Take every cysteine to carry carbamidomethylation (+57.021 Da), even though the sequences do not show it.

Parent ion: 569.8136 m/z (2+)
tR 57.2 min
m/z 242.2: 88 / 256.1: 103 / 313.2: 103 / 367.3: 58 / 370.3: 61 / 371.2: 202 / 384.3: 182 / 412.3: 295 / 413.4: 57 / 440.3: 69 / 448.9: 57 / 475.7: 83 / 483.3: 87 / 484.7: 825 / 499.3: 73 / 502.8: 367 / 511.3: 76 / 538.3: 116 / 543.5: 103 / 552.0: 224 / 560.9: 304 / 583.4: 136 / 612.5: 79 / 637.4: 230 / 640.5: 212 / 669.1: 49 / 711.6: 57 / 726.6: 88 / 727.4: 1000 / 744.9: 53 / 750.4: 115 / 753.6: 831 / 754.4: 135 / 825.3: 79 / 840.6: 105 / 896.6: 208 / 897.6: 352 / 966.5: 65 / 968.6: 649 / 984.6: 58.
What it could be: {"AVAGLSEDQLK[Label:13C(6)15N(2)]": "99%"}
Molecular formula: C42[13C]6H83N11[15N]2O18 | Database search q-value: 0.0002 | Protein's organism: Staphylococcus aureus
Identified fragments: 727.4 y6, 484.7 y9²⁺, 968.6 y9, 897.6 y8, 560.9 parent-H2O²⁺, 412.3 b5, 640.5 y5, 384.3 a5, 840.6 y7, 242.2 b3, 511.3 y4, 499.3 b6, 440.3 y8-H2O²⁺, 966.5 b10-H2O, 984.6 b10, 413.4 b5 M+1

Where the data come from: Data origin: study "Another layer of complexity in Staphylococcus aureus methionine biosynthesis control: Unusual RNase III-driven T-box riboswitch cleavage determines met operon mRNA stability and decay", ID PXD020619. Derived from Staphylococcus aureus subsp. aureus str. Newman. Glass-bead lysis, TCEP reduction, iodoacetamide alkylation, tryptic in-solution digest, C18 ZipTip desalting; nanoLC (20 cm C18, 180 min acetonitrile gradient) on Orbitrap Elite/Velos Pro, full scan at 60,000 resolution, top-20 CID MS/MS in ion trap. Digestion was done with trypsin. Fragmentation used: CID. Expect fragment mass errors of up to 0.5 m/z.